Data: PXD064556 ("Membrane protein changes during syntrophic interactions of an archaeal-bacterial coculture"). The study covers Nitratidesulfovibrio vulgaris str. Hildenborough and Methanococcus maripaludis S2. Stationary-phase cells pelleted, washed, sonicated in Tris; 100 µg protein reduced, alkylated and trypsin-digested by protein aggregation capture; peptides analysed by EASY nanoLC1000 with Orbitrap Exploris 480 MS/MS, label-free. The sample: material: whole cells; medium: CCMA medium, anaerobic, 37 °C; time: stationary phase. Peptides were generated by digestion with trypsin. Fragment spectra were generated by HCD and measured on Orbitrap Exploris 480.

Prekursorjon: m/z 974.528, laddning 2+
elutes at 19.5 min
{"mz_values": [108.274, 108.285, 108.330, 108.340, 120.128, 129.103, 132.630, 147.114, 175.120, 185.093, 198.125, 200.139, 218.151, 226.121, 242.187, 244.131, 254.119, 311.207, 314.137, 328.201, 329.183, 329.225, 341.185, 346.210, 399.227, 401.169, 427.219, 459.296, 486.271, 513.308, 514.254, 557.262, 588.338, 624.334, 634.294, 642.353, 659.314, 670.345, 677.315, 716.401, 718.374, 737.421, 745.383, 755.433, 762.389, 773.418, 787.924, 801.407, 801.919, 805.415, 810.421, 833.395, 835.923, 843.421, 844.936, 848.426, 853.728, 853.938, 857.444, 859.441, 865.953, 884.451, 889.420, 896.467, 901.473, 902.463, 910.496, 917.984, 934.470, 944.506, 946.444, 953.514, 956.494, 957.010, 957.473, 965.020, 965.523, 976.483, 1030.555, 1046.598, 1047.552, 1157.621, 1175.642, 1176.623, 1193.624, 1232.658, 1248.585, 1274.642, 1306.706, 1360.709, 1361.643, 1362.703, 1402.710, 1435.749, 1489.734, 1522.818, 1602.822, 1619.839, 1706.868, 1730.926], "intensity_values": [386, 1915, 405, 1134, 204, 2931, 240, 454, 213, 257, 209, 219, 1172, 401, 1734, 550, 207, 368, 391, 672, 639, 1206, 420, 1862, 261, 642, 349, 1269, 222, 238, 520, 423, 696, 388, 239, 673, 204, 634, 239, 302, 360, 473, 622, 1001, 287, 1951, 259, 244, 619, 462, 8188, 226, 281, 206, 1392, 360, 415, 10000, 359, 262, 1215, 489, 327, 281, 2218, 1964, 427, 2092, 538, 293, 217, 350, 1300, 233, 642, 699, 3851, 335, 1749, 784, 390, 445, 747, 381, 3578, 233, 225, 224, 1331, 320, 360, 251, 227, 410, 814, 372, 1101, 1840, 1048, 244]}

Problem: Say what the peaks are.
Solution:
129.103 y1-H2O
147.114 y1
185.093 SP internal
200.139 y2-H2O
218.151 y2
242.187 b2
311.207 b3-H2O
314.137 PSE internal
328.201 y3-H2O
329.183 y3-NH3
329.225 b3
346.210 y3
401.169 SPSE internal
427.219 PSEI internal
459.296 y4
513.308 b5
588.338 y5
624.334 b6-H2O
642.353 b6
716.401 y6
718.374 y12^2+
737.421 b7-H2O
745.383 b13^2+
755.433 b7
773.418 y7
801.407 y14-H2O^2+
801.919 b14^2+
810.421 y14^2+
844.936 y15-H2O^2+
853.938 y15^2+
857.444 b15-NH3^2+
865.953 b15^2+
884.451 y8-H2O
901.473 b16^2+
902.463 y8
917.984 y16^2+
965.523 prec-H2O^2+
1030.555 y9
1046.598 b9
1157.621 b10-H2O
1175.642 b10
1193.624 y10
1232.658 b11
1306.706 y11
1360.709 b12
1435.749 y12
1619.839 y14
1706.868 y15

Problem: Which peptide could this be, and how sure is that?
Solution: IKSPSEIYKEGQEIQAK
Confidence in the match: high

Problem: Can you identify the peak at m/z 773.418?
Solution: The ion observed at m/z 773.418 is y7. It represents the last 7 residues (GQEIQAK), charge 1+.

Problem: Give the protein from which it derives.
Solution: Small ribosomal subunit protein bS1 (rpsA, Q726F8, Nitratidesulfovibrio vulgaris), residues 504 to 520.

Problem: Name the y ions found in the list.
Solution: y1, y2, y3, y4, y5, y6, y7, y8, y9, y10, y11, y12, y14, y15 and y16.